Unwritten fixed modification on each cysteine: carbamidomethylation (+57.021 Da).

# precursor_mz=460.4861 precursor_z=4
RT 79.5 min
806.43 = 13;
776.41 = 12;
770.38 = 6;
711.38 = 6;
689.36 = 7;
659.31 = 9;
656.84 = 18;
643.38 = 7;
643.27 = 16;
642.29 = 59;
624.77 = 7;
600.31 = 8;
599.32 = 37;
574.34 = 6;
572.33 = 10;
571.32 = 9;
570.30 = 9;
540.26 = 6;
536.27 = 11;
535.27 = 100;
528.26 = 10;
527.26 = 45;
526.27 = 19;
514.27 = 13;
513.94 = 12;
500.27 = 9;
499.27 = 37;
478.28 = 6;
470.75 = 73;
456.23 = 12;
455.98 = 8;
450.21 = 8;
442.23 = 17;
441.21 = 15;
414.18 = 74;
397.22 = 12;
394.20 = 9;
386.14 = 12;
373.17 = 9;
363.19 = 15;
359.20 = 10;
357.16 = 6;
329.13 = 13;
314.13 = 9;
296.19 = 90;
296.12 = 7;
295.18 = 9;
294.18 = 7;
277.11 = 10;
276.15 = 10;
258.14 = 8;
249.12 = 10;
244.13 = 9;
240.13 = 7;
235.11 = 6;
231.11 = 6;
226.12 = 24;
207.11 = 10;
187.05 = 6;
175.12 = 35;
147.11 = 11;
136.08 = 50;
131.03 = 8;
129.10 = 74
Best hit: unassigned
Measured neutral mass: 1837.915 Da

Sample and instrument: Sample origin: Homo sapiens. Sample details: material: frontal cortex; clinical group: normal. Proteins were proteolysed with trypsin. The measurements used Q Exactive HF as the mass spectrometer and HCD for fragmentation.